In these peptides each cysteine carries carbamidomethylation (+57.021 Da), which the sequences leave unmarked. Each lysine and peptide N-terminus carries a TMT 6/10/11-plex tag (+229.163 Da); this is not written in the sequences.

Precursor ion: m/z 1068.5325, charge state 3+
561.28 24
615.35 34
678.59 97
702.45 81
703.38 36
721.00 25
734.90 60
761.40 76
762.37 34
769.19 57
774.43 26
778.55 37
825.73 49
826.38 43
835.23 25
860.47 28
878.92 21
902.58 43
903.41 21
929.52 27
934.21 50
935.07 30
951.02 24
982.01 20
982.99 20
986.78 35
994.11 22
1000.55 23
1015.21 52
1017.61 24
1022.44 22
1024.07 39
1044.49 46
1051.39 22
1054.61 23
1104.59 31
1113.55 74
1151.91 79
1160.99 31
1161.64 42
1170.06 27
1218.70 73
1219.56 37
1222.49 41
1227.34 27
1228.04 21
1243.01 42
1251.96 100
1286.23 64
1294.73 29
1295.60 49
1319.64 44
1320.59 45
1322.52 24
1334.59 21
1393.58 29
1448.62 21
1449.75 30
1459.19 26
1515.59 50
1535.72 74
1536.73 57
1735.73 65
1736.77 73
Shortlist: {"DTDSIPATMGHISLSESTNDTVSPVMIR": 0.99}
Mods: only the fixed ones; Theoretical neutral mass: 3202.5689 Da; Bond coverage: 19 of 27; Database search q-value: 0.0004; Taxon: Homo sapiens; Precursor neutral mass: 3202.576 Da
Ions assigned:
561.28	b3
615.35	y5
678.59	b11++
702.45	y6
703.38	y6 iso1
734.90	b12++
761.40	b5
762.37	b5 iso1
778.55	b13++
835.23	b14++
878.92	b15++
902.58	y8
903.41	y8 iso1
929.52	b7
986.78	b17++
1000.55	y9-NH3
1017.61	y9
1022.44	y19++
1151.91	b20++
1161.64	b9
1218.70	b10
1219.56	b10 iso1
1222.49	y23++
1251.96	b22++
1295.60	b23++
1319.64	y12
1320.59	y12 iso1
1322.52	y25++
1334.59	b24-H2O++
1393.58	b25++
1448.62	y13
1449.75	b26-H2O++
1459.19	b26++
1515.59	b27++
1535.72	y14
1536.73	y14 iso1

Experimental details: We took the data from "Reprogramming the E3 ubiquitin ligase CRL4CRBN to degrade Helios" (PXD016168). Organism: Homo sapiens. Sample details: run type: fraction series; strain: Jurkat; material: cells; health: T-cell acute lymphoblastic leukemia cell line; time: 4 hours; tmt channels: vehicle (DMSO) x3, ALV1 1 µM, ALV2 1 µM; fraction: 2. Proteolysis: trypsin. The measurements used Orbitrap Fusion Lumos as the mass spectrometer and CID for fragmentation. Low-resolution MS/MS; allow 0.5 m/z on fragment masses.